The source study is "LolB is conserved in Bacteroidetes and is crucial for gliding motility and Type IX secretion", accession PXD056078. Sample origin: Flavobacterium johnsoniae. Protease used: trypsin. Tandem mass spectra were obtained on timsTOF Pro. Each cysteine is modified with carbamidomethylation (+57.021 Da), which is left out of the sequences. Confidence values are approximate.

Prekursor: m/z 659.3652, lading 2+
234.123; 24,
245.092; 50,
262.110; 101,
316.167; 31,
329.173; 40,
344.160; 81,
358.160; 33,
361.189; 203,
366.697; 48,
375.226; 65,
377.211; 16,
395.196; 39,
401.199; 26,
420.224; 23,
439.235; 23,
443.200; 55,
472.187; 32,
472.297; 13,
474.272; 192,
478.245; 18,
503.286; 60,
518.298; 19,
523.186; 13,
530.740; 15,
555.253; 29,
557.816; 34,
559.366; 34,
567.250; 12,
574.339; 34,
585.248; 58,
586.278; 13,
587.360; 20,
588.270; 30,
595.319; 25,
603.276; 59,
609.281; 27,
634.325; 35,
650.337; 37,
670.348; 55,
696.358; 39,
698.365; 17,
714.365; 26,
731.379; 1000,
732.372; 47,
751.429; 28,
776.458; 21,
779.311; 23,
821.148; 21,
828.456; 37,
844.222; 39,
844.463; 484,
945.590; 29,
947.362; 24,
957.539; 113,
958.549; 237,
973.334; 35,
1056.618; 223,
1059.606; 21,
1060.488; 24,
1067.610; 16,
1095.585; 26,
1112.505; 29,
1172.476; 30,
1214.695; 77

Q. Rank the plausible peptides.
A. {"NFVLLPMQDLK": "99%"}

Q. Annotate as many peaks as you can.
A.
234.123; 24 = a2,
245.092; 50 = b2-17,
262.110; 101 = unknown,
316.167; 31 = unknown,
329.173; 40 = unknown,
344.160; 81 = b3-17,
358.160; 33 = unknown,
361.189; 203 = b3,
366.697; 48 = unknown,
375.226; 65 = y3,
377.211; 16 = unknown,
395.196; 39 = unknown,
401.199; 26 = unknown,
420.224; 23 = unknown,
439.235; 23 = unknown,
443.200; 55 = unknown,
472.187; 32 = internal PMQD,
472.297; 13 = unknown,
474.272; 192 = b4,
478.245; 18 = unknown,
503.286; 60 = y4,
518.298; 19 = unknown,
523.186; 13 = unknown,
530.740; 15 = unknown,
555.253; 29 = unknown,
557.816; 34 = unknown,
559.366; 34 = a5,
567.250; 12 = unknown,
574.339; 34 = unknown,
585.248; 58 = unknown,
586.278; 13 = unknown,
587.360; 20 = b5,
588.270; 30 = unknown,
595.319; 25 = unknown,
603.276; 59 = unknown,
609.281; 27 = unknown,
634.325; 35 = y5,
650.337; 37 = unknown,
670.348; 55 = unknown,
696.358; 39 = unknown,
698.365; 17 = unknown,
714.365; 26 = unknown,
731.379; 1000 = y6,
732.372; 47 = unknown,
751.429; 28 = unknown,
776.458; 21 = unknown,
779.311; 23 = unknown,
821.148; 21 = unknown,
828.456; 37 = unknown,
844.222; 39 = unknown,
844.463; 484 = y7,
945.590; 29 = unknown,
947.362; 24 = unknown,
957.539; 113 = unknown,
958.549; 237 = unknown,
973.334; 35 = unknown,
1056.618; 223 = y9,
1059.606; 21 = unknown,
1060.488; 24 = unknown,
1067.610; 16 = unknown,
1095.585; 26 = unknown,
1112.505; 29 = unknown,
1172.476; 30 = unknown,
1214.695; 77 = unknown

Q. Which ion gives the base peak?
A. The m/z 731.379 peak is y6, meaning the last 6 residues (PMQDLK), charge 1+.

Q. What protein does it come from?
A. 2-amino-4-hydroxy-6-hydroxymethyldihydropteridine pyrophosphokinase (SAMN05444388_101193, A0A1M5FZY9), residues 125 to 135.

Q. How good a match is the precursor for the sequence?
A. By calculation the m/z is 659.3654, which means an error of -0.3 ppm.